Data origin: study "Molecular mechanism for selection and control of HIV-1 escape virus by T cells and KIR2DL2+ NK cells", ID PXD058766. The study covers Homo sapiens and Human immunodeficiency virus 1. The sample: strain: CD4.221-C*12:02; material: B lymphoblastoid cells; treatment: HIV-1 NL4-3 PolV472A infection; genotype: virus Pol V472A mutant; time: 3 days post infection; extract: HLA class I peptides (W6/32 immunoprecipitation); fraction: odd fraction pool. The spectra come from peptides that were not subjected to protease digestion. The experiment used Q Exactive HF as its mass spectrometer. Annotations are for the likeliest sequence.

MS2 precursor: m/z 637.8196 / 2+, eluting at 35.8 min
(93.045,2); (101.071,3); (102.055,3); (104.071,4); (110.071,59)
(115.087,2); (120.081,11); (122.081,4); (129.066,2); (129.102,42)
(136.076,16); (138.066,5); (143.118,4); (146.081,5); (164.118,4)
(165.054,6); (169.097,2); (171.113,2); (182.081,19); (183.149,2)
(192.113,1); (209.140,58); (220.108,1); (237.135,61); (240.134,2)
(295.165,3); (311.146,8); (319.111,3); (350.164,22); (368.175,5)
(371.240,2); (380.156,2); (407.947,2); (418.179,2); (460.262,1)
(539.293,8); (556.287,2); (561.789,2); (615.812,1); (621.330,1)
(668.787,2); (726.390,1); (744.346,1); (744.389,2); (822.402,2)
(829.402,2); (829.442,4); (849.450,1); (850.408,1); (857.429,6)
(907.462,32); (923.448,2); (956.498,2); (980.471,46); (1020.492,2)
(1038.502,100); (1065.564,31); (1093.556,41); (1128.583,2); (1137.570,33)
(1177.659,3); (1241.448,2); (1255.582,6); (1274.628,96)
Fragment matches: y1 +Y (182.081), y2 +I (295.165), y9 (907.462), y10 +M (1038.502), y11 +V (1137.570), b2 +HV (237.135), b3 +M (368.175), b5 +PR (621.330), b8 +GSG (822.402), b9 +T (923.448), b10 +G (980.471), b11 +I (1093.556), y10-18 (1020.492), b3-18 (350.164), a2 (209.140), a11 (1065.564), parent (1274.628), internal-GI-28 (143.118), internal-GI (171.113), internal-PRGSGT (556.287), imm H (110.071), imm Y (136.076)
Candidate sequences:
1. HVMPRGSGTGIY - 0.99
Mods: none
Elemental formula: C55H87N17O16S
Calculated mass: 1273.6237 Da
Precursor error: +0.7 ppm
Cleavages seen: 8 of 11
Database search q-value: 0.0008
Source protein: 5'-3' exoribonuclease 2 (XRN2, Q9H0D6)
Protein's organism: Homo sapiens
Measured neutral mass: 1273.625 Da
Stretches of unproven order: P4-R5, G6-G8